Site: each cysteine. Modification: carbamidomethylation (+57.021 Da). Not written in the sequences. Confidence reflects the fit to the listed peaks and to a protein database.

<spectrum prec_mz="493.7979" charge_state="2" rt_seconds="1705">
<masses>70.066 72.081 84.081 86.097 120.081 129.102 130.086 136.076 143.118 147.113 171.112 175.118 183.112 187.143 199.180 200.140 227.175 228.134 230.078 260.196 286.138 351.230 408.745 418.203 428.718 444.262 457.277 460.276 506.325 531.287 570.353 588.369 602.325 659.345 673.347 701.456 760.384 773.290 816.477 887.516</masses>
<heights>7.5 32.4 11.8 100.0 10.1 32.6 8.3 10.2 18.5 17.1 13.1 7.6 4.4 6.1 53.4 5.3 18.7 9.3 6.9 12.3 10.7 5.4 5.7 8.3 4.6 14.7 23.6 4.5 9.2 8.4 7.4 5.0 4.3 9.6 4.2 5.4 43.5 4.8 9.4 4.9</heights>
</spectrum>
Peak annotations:
147.113 y1
260.196 y2
460.276 y4
588.369 y5
701.456 y6
351.230 y6^2+
816.477 y7
408.745 y7^2+
887.516 y8
444.262 y8^2+
171.112 b2
286.138 b3
129.102 y1-H2O
130.086 y1-NH3
570.353 y5-H2O
143.118 a2
200.140 KA internal
72.081 imm. V
84.081 imm. K-NH3
86.097 imm. L/I
Call: VADLKAELK
Conf.: 99%
Modified residues: none
Formula: C44H79N11O14
Calculated monoisotopic mass: 985.5808 Da
Precursor mass error: +0.5 ppm
Share of listed intensity explained: 56%
Backbone bonds with an ion: 7 of 8
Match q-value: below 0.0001
Taxon: Nasonia vitripennis
Measured neutral mass: 985.581 Da
Order not fixed by the main ion series: A6-E7

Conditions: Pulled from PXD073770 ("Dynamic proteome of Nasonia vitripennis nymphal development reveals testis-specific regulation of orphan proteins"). The material is from Nasonia vitripennis. The digestion used trypsin. Acquired on Q Exactive HF.